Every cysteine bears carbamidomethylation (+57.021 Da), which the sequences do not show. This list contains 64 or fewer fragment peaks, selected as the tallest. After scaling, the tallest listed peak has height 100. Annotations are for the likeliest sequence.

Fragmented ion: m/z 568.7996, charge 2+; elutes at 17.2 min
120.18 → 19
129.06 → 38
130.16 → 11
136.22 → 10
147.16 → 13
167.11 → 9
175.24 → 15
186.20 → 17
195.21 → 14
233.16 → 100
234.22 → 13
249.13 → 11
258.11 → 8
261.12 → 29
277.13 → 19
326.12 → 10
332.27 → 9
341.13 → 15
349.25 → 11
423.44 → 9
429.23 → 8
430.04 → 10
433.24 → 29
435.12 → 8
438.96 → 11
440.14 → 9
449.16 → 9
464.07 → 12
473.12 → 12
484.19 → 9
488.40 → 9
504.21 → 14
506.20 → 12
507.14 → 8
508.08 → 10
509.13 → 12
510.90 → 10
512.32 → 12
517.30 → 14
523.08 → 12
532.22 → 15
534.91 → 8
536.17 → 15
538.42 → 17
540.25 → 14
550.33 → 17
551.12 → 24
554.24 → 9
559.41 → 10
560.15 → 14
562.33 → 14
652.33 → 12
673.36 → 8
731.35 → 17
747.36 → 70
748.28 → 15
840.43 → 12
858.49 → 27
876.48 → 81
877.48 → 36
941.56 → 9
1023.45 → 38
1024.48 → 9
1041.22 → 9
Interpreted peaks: [(147.16, "y1 +K"), (332.27, "y3 +GK"), (433.24, "y4 +T"), (562.33, "y5 +E"), (747.36, "y7 +GQ"), (876.48, "y8 +E"), (1023.45, "y9 +F"), (512.32, "y9^2+"), (261.12, "b2 +LF"), (129.06, "y1-H2O"), (258.11, "y2-NH3"), (673.36, "y6-NH3"), (429.23, "b4-H2O"), (233.16, "a2"), (120.18, "imm. F"), (748.28, "y7 13C"), (877.48, "y8 13C"), (1024.48, "y9 13C")]
Matches:
  LFEGQETGKK, 99%
Mods: none
Chemical formula: C50H81N13O17
Calculated mass: 1135.5873 Da
Share of listed intensity explained: 48%
Backbone bonds with an ion: 7 of 9
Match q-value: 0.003
From protein: Glycine--tRNA ligase (GARS1, P41250)
Protein positions: 725-734
Organism: Homo sapiens
Neutral mass: 1135.585 Da
Residues the ladder does not order: G4-Q5, G8-K9

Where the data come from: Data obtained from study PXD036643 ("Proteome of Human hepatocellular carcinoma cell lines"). The material is from Homo sapiens. Sample details: run type: fraction series; strain: HCCLM3; material: cultured cells; health: hepatocellular carcinoma; medium: DMEM with 10% fetal bovine serum; extract: whole-cell lysate tryptic peptides, high-pH reversed-phase fractionated; fraction: 6. Digest: trypsin. How were the spectra acquired? On Q Exactive HF, using HCD. Expect fragment mass errors of up to 0.5 m/z.